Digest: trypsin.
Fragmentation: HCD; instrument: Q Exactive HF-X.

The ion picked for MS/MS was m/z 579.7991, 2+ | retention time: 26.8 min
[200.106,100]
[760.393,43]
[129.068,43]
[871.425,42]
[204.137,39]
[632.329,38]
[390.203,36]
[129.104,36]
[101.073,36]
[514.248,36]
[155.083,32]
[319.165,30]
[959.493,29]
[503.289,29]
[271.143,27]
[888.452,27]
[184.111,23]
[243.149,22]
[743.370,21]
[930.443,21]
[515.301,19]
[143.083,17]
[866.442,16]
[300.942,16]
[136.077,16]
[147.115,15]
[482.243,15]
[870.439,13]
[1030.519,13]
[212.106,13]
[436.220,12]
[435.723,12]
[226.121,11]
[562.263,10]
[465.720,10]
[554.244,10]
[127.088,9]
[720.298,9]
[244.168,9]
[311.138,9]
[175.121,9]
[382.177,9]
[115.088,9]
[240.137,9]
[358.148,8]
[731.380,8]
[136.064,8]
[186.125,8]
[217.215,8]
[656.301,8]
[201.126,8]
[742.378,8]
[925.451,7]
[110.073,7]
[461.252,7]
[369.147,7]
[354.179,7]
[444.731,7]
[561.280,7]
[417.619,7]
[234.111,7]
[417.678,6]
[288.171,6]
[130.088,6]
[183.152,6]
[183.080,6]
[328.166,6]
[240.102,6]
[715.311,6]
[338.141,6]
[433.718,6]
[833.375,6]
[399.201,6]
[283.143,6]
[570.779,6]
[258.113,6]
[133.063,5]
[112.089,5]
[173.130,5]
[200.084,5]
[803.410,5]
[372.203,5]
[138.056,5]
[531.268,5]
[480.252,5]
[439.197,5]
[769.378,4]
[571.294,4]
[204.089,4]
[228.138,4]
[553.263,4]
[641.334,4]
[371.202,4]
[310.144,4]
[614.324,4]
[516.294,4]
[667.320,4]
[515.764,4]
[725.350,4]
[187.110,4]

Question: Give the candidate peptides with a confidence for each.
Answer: GAAAQQELADGK
Probability correct: 99%

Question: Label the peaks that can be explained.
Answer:
200.11 → b3
760.39 → y7
129.07 → b2
871.43 → y8-NH3
204.14 → y2
632.33 → y6
390.20 → y4
129.10 → y1-H2O
101.07 → a2
319.17 → y3
959.49 → y9
503.29 → y5
271.14 → b4
888.45 → y8
243.15 → a4
743.37 → y7-NH3
143.08 → internal AA
147.12 → y1
870.44 → y8-H2O
1030.52 → y10
436.22 → y8-NH3++
435.72 → y8-H2O++
382.18 → b5-NH3
115.09 → internal AA-CO
186.13 → y2-H2O
656.30 → b7
742.38 → y7-H2O
444.73 → y8++
130.09 → y1-NH3
328.17 → internal AQQ
240.10 → internal QE-H2O
399.20 → b5
258.11 → internal QE
480.25 → y9++
614.32 → y6-H2O
515.76 → y10++
187.11 → y2-NH3

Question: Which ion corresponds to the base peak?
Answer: At m/z 200.106 the ion is b3, which denotes the first 3 residues (GAA), charge 1+.

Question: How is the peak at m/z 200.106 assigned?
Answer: The peak at m/z 200.106 is the ion b3, which here means the first 3 residues (GAA), charge 1+.

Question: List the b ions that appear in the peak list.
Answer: b2, b3, b4, b5 and b7.